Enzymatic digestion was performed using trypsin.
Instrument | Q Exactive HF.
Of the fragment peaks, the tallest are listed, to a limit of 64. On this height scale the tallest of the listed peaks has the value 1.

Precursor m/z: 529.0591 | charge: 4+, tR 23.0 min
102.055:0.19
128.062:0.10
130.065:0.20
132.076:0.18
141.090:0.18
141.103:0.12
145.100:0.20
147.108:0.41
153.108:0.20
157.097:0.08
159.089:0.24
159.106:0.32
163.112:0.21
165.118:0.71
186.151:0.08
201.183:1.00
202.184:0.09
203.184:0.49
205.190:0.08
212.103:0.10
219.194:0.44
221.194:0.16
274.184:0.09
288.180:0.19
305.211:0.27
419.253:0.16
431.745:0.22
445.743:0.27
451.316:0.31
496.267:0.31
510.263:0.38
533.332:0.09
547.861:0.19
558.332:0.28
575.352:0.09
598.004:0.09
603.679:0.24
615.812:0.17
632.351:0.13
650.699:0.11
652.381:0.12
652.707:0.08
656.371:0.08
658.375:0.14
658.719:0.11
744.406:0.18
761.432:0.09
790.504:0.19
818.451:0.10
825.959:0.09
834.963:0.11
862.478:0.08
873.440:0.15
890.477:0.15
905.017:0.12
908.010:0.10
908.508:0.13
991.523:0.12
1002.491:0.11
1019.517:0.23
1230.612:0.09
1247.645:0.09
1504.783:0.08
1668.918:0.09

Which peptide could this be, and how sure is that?
  (itraq8)-NRWEEPNK(itraq8)K(itraq8)	0.99

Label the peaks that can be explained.
102.06 imm. E | 159.09 imm. W | 288.18 b2^2+ | 305.21 tag ion | 419.25 b1 | 445.74 b4^2+ | 451.32 y1 | 510.26 b5^2+ | 547.86 y4^2+ | 558.33 b2-NH3 | 575.35 b2 | 615.81 b7^2+ | 744.41 b3-NH3 | 761.43 b3 | 862.48 a4 | 873.44 b4-NH3 | 890.48 b4 | 991.52 a5 | 1002.49 b5-NH3 | 1019.52 b5 | 1230.61 b7

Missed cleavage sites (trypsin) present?
Missed cleavages: 2; C-terminal to R2 and K8.

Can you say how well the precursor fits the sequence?
Expected m/z 529.0625; deviation -6.4 ppm.

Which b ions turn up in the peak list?
b1, b2, b3, b4, b5 and b7.